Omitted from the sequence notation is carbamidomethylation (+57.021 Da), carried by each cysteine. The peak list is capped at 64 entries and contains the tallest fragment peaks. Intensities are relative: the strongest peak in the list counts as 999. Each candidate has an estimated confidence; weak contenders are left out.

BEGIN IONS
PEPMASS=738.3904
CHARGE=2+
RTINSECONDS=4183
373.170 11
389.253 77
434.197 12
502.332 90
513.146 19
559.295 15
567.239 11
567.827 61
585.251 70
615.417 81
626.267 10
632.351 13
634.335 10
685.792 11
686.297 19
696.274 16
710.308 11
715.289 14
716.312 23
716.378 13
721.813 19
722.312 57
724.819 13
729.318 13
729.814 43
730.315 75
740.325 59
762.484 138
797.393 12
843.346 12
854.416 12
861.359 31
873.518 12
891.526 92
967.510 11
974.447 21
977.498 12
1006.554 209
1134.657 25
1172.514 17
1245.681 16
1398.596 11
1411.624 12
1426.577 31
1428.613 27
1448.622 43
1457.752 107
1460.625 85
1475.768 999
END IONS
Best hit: (pyro)-QTEKDEFLITLR
Confidence in the match: almost certain, 99%
Other candidates: none in contention
Theoretical neutral mass: 1474.7668 Da
Share of listed intensity explained: 71%
Backbone bonds with an ion: 8 of 11
Measured neutral mass: 1474.766 Da
Peak identities: 1475.77: parent | 1006.55: y8 | 762.48: y6 | 891.53: y7 | 502.33: y4 | 615.42: y5 | 389.25: y3 | 585.25: b5 | 567.83: y9^2+ | 861.36: b7 | 1134.66: y9 | 974.45: b8 | 1245.68: y10-H2O | 696.27: b6-H2O | 632.35: y10^2+ | 873.52: y7-H2O | 843.35: b7-H2O | 373.17: int. EKD | 567.24: b5-H2O

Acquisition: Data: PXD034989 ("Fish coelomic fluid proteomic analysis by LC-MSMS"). The proteins underwent trypsin digestion. Measurements were performed with timsTOF Pro as the instrument.